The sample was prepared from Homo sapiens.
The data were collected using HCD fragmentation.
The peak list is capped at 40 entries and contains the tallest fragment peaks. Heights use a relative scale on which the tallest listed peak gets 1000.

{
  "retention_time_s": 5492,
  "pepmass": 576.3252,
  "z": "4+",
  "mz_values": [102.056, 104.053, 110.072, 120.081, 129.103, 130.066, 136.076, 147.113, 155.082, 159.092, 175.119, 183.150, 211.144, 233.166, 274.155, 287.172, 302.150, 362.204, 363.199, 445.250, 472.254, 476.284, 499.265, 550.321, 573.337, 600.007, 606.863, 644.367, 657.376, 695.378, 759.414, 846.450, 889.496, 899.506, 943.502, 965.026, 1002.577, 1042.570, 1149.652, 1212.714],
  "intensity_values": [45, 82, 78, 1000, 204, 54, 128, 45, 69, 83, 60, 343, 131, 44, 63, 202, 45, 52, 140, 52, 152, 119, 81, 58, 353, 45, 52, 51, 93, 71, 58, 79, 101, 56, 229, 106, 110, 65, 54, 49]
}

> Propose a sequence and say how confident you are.
1. PIFFIRDPILFPSFIHSQK | 0.99

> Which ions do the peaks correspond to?
immonium F	120.081
a2	183.150
y8	943.502
y1-H2O	129.103
y8++	472.254
b2	211.144
b7	889.496
y4	499.265
y7	846.450
immonium H	110.072
y6	759.414
b9++	550.321
y15++	899.506
y3	362.204
b7++	445.250
b10++	606.863
b10	1212.714
y15+++	600.007
y1	147.113